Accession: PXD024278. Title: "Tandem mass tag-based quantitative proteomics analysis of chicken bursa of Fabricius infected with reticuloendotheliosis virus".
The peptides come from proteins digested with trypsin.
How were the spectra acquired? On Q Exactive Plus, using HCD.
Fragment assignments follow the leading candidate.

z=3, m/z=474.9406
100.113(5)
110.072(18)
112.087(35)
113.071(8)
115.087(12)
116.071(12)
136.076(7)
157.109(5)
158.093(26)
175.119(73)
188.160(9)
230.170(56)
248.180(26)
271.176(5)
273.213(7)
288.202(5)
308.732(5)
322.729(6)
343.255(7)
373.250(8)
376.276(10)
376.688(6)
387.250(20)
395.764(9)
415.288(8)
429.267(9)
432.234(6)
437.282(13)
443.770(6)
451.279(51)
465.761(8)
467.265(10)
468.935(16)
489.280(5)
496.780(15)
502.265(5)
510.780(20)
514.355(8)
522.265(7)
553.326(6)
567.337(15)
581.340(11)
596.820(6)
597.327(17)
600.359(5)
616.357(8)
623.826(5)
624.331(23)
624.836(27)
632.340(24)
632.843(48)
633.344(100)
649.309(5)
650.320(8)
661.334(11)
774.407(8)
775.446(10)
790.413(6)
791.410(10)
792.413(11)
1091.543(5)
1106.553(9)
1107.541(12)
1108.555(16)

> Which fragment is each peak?
y1 (175.119) | y4 (522.265) | y5 (650.320) | b2²⁺ (322.729) | b3²⁺ (387.250) | b4²⁺ (451.279) | b6²⁺ (581.340) | y1-H2O (157.109) | y1-NH3 (158.093) | precursor-H2O³⁺ (468.935) | Imm-R-NH3 (112.087) | Imm-Y (136.076) | cleaved tag (230.170)

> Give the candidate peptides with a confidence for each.
(+229.16)-GK(+229.16)EQPYSR
Estimated confidence: high